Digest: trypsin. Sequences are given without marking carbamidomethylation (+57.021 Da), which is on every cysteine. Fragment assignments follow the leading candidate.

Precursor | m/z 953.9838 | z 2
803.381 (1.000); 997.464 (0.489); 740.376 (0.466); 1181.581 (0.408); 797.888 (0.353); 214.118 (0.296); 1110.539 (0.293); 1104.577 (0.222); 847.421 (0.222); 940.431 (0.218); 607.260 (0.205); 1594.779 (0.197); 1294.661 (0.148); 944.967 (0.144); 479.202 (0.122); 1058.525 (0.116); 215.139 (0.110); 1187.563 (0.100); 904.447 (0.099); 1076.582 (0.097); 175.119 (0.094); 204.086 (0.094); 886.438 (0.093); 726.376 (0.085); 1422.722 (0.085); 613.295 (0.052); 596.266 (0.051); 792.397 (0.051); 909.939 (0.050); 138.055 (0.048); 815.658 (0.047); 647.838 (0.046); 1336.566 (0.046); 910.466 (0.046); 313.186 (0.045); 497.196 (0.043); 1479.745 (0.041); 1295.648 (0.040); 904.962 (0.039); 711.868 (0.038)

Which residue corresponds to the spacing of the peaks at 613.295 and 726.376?
Gap: 113.081 | Match: leucine or isoleucine (L/I) | Residue mass: 113.084

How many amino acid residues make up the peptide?
Number of residues: 20.

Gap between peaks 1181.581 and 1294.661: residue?
The step is 113.080; leucine or isoleucine (L/I) has residue mass 113.084 and matches it.

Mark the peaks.
175.119,y1 +R
479.202,y4 +SGC
607.260,y6 +GA
803.381,y8 +PV
940.431,y9 +H
997.464,y10 +G
1110.539,y11 +L
1181.581,y12 +A
1294.661,y13 +I
647.838,y13^2
1422.722,y15 +GA
711.868,y15^2
1479.745,y16 +G
740.376,y16^2
1594.779,y17 +N(deam)
797.888,y17^2
847.421,y18^2 +V
904.447,y19^2 +N
214.118,b2 +VN
313.186,b3 +V
613.295,b7
726.376,b8 +I
1104.577,b12
596.266,b7-NH3
1076.582,a12
944.967,prec-H2O^2

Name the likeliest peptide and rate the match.
VNVN(deam)GGAIALGHPVGASGCR (99%)

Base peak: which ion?
The ion at m/z 803.381 is y8, corresponding to the last 8 residues (PVGASGCR), charge 1+.

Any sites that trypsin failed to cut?
It has none.

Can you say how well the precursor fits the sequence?
Calculated m/z 953.9812 implies an error of +2.7 ppm.